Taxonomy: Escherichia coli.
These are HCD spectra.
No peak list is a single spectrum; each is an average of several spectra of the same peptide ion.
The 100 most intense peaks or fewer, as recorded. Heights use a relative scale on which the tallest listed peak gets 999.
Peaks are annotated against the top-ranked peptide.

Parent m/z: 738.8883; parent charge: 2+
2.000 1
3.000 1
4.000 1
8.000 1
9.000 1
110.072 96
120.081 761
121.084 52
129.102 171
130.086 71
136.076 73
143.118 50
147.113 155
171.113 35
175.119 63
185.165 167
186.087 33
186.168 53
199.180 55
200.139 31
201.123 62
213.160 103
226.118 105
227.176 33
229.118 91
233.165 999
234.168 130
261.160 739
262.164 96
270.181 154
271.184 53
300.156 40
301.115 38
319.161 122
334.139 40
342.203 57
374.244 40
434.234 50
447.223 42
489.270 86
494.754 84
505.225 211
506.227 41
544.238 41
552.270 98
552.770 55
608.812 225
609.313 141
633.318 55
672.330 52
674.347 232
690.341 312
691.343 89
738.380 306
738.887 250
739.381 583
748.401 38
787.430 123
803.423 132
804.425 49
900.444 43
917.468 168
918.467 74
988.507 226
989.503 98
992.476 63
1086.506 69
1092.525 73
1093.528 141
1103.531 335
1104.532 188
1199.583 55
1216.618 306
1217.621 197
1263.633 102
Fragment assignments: 147.113 = y1 +K | 319.161 = y3 +GD | 505.225 = y5 +GE | 633.318 = y6 +K | 690.341 = y7 +G | 803.423 = y8 +L | 917.468 = y9 +N | 988.507 = y10 +A | 494.754 = y10^2 | 1103.531 = y11 +D | 552.270 = y11^2 | 1216.618 = y12 +L | 608.812 = y12^2 | 261.160 = b2 +FL | 374.244 = b3 +L | 489.270 = b4 +D | 674.347 = b6 +AN | 787.430 = b7 +L | 129.102 = y1-H2O | 130.086 = y1-NH3 | 672.330 = y7-H2O | 900.444 = y9-NH3 | 1086.506 = y11-NH3 | 1199.583 = y12-NH3 | 233.165 = a2 | 738.887 = parent^2 | 143.118 = int(LG-CO) | 171.113 = int(LG) | 186.087 = int(AN) | 199.180 = int(LL-CO) | 201.123 = int(LD-CO) | 227.176 = int(LL) | 229.118 = int(LD) | 300.156 = int(LDA) | 301.115 = int(DAN) | 342.203 = int(LLD) | 120.081 = imm. F | 121.084 = imm. F 13C | 234.168 = a2 13C | 262.164 = b2 13C | 506.227 = y5 13C | 552.770 = y11^2 13C | 609.313 = y12^2 13C | 691.343 = y7 13C | 804.425 = y8 13C | 918.467 = y9 13C | 989.503 = y10 13C | 1104.532 = y11 13C | 1217.621 = y12 13C
Call: FLLDANLGKGEGDK
Match probability: 99%
Modifications: none | Chemical formula: C65H105N17O22 | Bond coverage: 10 of 13 | Source protein: Pyruvate kinase II (pykA, P21599) | Stretches of unproven order: F1-L2, G10-E11, G12-D13